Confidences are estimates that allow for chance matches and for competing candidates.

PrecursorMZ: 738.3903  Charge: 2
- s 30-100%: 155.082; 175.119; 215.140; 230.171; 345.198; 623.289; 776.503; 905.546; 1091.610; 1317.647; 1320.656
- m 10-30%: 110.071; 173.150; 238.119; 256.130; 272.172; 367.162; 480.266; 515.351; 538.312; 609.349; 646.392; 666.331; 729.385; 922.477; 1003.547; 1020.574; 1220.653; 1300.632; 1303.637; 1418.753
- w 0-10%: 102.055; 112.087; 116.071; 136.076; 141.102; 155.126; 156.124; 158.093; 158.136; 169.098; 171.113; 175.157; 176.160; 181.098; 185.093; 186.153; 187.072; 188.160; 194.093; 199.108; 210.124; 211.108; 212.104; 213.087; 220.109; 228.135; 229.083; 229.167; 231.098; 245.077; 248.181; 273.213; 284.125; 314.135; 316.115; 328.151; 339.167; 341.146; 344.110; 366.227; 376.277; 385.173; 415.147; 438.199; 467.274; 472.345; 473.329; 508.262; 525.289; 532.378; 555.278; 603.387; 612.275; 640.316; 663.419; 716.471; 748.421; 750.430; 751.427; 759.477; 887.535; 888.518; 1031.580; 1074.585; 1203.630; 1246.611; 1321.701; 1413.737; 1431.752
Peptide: GPTEADELMK[TMT6plex]R (prob. 0.99)
Mods: a TMT 6/10/11-plex tag on K10 | Elemental formula: C59[13C]4H107N16[15N]O21S | Monoisotopic mass: 1474.7653 Da | Mass error: +0.5 ppm | Bonds covered: 10 of 10 | Source protein: Glucose-6-phosphate 1-dehydrogenase (G6PD, P11413) | Position in protein: 488-498 | Protein's organism: Homo sapiens
Peak labels: y1 = 175.119; y2 = 532.378; y3 = 663.419; y4 = 776.503; y5 = 905.546; y6 = 1020.574; y7 = 1091.610; y8 = 1220.653; y9 = 1321.701; y10 = 1418.753; b2 = 155.082; b3 = 256.130; b4 = 385.173; y1-NH3 = 158.093; y2-NH3 = 515.351; y3-NH3 = 646.392; y4-NH3 = 759.477; y5-H2O = 887.535; y5-NH3 = 888.518; y6-NH3 = 1003.547; y7-NH3 = 1074.585; y8-NH3 = 1203.630; b3-H2O = 238.119; b4-H2O = 367.162; b5-H2O = 438.199; a3 = 228.135; precursor-H2O++ = 729.385; EAD internal = 316.115; PTE internal = 328.151; immonium E = 102.055; immonium R-NH3 = 112.087; cleaved tag = 230.171

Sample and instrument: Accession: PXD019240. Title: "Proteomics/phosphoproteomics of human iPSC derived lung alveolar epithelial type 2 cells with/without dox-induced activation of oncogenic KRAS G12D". This one is from Homo sapiens. Cleavage enzyme: trypsin. Run on Q Exactive HF-X. Fragments with a clear isotope pattern were recalculated as singly charged ions.